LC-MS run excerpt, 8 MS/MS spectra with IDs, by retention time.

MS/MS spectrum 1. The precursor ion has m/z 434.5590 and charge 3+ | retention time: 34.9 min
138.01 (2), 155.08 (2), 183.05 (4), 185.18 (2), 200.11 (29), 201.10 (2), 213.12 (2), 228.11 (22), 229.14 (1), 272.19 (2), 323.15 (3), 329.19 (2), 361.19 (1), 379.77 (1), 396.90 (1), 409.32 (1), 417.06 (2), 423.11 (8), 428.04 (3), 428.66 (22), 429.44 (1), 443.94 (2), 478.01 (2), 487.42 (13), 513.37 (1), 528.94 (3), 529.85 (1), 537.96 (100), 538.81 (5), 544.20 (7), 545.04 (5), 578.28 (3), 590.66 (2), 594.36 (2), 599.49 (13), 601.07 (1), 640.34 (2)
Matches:
  NLTSQLFEHGR - 0.99
Chemical formula: C56H88N18O18
Species: Cutibacterium granulosum
Assignments: 537.96 = y9++ | 200.11 = a2 | 228.11 = b2 | 428.66 = p-H2O+++ | 487.42 = y8++ | 544.20 = b5 | 528.94 = y9-H2O++ | 323.15 = y5++ | 443.94 = y7++ | 594.36 = y10++

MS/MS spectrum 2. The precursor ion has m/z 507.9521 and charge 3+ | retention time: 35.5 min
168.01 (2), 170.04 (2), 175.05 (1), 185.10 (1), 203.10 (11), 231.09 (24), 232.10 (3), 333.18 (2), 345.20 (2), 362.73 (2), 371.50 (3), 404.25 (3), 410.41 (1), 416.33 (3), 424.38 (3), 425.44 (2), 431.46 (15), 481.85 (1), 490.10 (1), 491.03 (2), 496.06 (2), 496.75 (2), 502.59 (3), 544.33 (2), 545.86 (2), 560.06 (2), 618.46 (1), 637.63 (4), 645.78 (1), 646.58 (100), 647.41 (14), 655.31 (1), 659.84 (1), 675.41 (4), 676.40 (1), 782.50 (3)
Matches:
  TEPLVHAVGLTASAR - 0.90
Chemical formula: C66H112N20O21
Species: Cutibacterium granulosum
Assignments: 646.58 = y13++ | 231.09 = b2 | 431.46 = y13+++ | 203.10 = a2 | 675.41 = y7 | 424.38 = b8++ | 404.25 = y4 | 560.06 = b11++ | 676.40 = y7 isotope

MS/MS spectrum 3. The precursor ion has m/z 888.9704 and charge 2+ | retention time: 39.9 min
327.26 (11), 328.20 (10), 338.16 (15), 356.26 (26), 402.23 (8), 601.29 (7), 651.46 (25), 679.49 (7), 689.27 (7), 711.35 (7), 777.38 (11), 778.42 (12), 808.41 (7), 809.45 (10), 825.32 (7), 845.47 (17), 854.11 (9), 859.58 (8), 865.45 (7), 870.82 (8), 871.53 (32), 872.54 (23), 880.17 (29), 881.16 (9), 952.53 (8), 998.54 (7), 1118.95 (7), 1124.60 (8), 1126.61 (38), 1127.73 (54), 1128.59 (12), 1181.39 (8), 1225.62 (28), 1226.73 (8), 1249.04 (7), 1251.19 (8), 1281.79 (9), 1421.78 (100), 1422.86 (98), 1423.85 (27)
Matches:
  GKGIPVVSSSGSC[+57.0215]IGMIK - 0.90
Chemical formula: C75H133N21O24S2
Species: Cutibacterium granulosum
Assignments: 1421.78 = y14 | 1422.86 = y14 isotope | 1126.61 = y11 | 880.17 = p-H2O++ | 1225.62 = y12 | 356.26 = b4 | 651.46 = b7 | 338.16 = b4-H2O | 1226.73 = y12 isotope | 952.53 = y9 | 711.35 = y14++ | 808.41 = y7 | 865.45 = y8

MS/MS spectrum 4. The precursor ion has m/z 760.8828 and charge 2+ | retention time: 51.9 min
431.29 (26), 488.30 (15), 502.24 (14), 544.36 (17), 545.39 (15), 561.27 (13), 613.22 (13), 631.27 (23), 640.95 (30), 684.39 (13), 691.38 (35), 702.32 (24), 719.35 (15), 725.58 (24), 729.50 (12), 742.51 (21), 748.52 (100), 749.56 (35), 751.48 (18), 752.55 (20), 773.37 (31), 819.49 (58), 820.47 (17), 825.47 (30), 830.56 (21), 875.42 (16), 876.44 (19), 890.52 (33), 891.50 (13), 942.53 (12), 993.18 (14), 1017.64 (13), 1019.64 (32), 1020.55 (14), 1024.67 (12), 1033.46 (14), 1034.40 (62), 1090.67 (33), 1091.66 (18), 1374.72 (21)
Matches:
  TEEAAEAAGFINAVK - 0.99
Chemical formula: C66H105N17O24
Species: Cutibacterium granulosum
Assignments: 748.52 = y7 | 819.49 = y8 | 749.56 = y7 isotope | 691.38 = y6 | 890.52 = y9 | 1090.67 = y11 | 1019.64 = y10 | 773.37 = b8 | 431.29 = y4 or b4 | 702.32 = b7 | 631.27 = b6 | 1374.72 = b14 | 1091.66 = y11 isotope | 820.47 = y8 isotope | 544.36 = y5 | 502.24 = b5 | 1020.55 = y10 isotope | 684.39 = b7-H2O | 891.50 = y9 isotope | 613.22 = b6-H2O

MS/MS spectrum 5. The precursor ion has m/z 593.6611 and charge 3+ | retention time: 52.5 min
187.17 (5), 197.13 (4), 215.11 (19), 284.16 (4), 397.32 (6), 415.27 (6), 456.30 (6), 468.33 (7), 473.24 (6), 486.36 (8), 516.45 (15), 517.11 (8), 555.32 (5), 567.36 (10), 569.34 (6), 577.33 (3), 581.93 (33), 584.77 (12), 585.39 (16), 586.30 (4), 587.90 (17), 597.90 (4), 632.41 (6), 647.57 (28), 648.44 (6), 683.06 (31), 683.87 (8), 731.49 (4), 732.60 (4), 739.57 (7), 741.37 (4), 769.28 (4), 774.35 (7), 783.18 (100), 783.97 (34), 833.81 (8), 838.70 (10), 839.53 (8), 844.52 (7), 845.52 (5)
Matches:
  LTSLAVGSVESFDLGRK - 0.99
Chemical formula: C78H131N21O26
Assignments: 783.18 = y15++ | 683.06 = y13++ | 647.57 = y12++ | 215.11 = b2 | 585.39 = b6 | 567.36 = b6-H2O | 486.36 = b5 | 397.32 = b4-H2O | 456.30 = y4-NH3 | 415.27 = b4 | 473.24 = y4 | 569.34 = y10++ | 187.17 = a2 | 586.30 = b6 isotope | 597.90 = y11++ | 284.16 = b3-H2O | 197.13 = b2-H2O

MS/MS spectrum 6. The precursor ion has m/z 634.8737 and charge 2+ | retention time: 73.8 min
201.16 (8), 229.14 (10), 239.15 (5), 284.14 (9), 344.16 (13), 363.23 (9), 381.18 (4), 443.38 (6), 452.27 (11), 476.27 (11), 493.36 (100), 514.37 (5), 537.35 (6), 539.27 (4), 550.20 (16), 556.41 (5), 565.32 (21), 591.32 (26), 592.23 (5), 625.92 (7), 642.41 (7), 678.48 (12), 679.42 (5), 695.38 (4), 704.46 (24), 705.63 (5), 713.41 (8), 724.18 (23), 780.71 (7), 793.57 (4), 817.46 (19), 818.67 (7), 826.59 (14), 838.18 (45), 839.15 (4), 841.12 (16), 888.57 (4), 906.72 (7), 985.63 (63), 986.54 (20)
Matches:
  LGLPALLDLGMR - 0.99
Chemical formula: C57H101N15O15S
Species: Cutibacterium granulosum
Assignments: 493.36 = y9++ | 985.63 = y9 | 591.32 = y5 | 704.46 = y6 | 565.32 = b6 | 986.54 = y9 isotope | 817.46 = y7 | 678.48 = b7 | 476.27 = y4 | 452.27 = b5 | 363.23 = y3 or b4-H2O | 284.14 = b3 | 906.72 = b9 | 625.92 = p-H2O++ | 537.35 = a6 | 705.63 = y6 isotope | 592.23 = y5 isotope | 679.42 = b7 isotope | 381.18 = b4 | 793.57 = b8

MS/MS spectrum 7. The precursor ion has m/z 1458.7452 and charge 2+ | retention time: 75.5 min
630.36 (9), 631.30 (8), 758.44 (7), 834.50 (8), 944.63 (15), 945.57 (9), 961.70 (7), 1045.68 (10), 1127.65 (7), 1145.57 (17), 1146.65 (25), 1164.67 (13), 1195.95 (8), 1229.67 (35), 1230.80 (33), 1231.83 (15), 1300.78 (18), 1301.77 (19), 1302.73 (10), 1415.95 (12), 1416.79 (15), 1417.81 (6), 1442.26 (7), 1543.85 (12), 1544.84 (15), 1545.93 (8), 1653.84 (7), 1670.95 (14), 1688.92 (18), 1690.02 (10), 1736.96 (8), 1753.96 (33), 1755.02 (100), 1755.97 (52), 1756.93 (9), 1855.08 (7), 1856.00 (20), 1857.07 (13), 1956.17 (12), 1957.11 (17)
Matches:
  TDVVITGFGATTPLGADAPSTWQGLVEGR - 0.90
Chemical formula: C129H202N34O43
Assignments: 1229.67 = y11 | 1230.80 = y11 isotope | 1753.96 = y17 | 1146.65 = b12-NH3 | 1300.78 = y12 | 1145.57 = b12-H2O | 1957.11 = y19 isotope | 944.63 = y8 | 1670.95 = b18-NH3 | 1415.95 = y13 | 1956.17 = y19 | 1543.85 = y15 | 1045.68 = y9 | 630.36 = y6 | 945.57 = y8 isotope | 1736.96 = y17-NH3 | 1855.08 = y18 | 758.44 = y7 | 961.70 = b10

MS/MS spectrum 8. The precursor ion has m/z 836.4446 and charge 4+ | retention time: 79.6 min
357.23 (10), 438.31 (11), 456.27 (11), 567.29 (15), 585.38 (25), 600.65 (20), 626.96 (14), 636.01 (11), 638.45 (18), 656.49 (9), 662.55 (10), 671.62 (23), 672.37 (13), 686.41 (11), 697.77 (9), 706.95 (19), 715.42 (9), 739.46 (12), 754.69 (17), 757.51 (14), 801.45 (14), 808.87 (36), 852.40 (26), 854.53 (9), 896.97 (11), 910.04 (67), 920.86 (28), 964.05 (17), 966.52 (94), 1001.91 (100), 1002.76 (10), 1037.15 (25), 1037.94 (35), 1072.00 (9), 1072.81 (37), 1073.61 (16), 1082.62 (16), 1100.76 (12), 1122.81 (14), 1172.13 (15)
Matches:
  VATALEATDEVVAAAIDSGAQMLLVHHPLLMR - 0.90
Chemical formula: C146H244N40O45S2
Assignments: 1001.91 = y18++ | 966.52 = y17++ | 1072.81 = y20++ | 808.87 = y14++ | 1037.15 = y19++ | 585.38 = b6 | 638.45 = b7-H2O | 754.69 = b16-H2O++ | 1082.62 = b11-H2O | 1172.13 = y22++ | 567.29 = b6-H2O | 757.51 = b8 | 739.46 = b8-H2O | 1100.76 = b11 | 438.31 = b5-H2O | 456.27 = b5 | 854.53 = b9-H2O | 656.49 = b7

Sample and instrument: Taxonomy: Cutibacterium granulosum DSM 20700. The digestion used trypsin. Setup: Orbitrap Fusion Lumos, CID. Fragments were measured at unit resolution, so match them within 0.5 m/z.